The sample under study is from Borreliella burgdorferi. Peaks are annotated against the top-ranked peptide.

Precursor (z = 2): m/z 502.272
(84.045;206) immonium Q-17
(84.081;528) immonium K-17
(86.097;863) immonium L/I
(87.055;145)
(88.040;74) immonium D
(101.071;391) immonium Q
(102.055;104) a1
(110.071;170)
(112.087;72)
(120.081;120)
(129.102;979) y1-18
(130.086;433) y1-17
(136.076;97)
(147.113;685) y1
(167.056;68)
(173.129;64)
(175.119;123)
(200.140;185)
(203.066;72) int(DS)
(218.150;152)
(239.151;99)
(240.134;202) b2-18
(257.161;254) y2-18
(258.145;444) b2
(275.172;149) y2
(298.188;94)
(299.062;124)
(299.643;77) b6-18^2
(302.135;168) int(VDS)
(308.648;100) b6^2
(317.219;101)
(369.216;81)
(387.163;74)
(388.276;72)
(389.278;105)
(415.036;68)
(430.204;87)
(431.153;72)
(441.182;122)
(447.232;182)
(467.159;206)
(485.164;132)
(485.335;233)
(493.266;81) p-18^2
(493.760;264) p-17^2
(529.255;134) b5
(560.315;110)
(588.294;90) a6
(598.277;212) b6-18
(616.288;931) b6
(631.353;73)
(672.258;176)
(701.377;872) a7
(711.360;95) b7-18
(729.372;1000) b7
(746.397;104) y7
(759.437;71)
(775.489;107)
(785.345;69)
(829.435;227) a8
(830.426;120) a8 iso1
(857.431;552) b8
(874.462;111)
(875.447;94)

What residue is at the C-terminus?
K, lysine.

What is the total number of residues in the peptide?
Peptide length = 9 residues.

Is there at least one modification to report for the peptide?
Yes. Present: acetylation on the N-terminus.

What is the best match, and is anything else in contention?
1. (+42.01)-SKGVDSLQK (90%)